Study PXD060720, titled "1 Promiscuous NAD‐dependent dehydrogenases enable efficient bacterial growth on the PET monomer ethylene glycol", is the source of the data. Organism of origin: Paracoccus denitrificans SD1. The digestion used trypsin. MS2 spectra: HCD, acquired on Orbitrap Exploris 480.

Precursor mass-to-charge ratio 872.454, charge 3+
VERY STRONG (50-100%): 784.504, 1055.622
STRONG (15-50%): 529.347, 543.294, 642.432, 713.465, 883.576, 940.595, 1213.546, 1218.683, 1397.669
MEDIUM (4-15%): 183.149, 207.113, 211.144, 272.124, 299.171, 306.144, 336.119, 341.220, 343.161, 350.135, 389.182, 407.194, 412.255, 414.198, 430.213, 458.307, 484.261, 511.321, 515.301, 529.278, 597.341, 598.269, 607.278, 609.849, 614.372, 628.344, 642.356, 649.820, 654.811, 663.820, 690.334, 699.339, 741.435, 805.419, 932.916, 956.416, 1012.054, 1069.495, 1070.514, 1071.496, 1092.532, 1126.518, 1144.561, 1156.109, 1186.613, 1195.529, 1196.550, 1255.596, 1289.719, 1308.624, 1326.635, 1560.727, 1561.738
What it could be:
- AAYGETPHELGSLAYDGVAAIAALVR, probability 99%
PTMs: none
Molecular formula: C117H183N31O37
Protein match: Amino acid/amide ABC transporter substrate-binding protein, HAAT family (Pden_3957, A1B929)
Precursor neutral mass: 2614.340 Da
Order not fixed by the main ion series: A1-Y3, G4-T6, P7-E9, A23-R26
Labelled peaks: y8 (784.504); y11 (1055.622); y12 (1218.683); y7 (713.465); b14 (1397.669); y9 (883.576); y5 (529.347); y10 (940.595); b12 (1213.546); y6 (642.432); b13 (1326.635); y13 (1289.719); y12^2 (609.849); b10 (1069.495); b12-H2O (1195.529); b13-H2O (1308.624); y4 (458.307); b12-H2O^2 (598.269); b14^2 (699.339); b13-H2O^2 (654.811); b9 (956.416); b15 isotope (1561.738); internal DGV (272.124); b13^2 (663.820); b11 (1126.518); b22-H2O^2 (1070.514); b14-H2O^2 (690.334); b12^2 (607.278); internal YGE (350.135); b3 (306.144); internal YDG (336.119); b15 (1560.727); internal DGVA (343.161); y20^2 (1012.054); internal GVAA (299.171)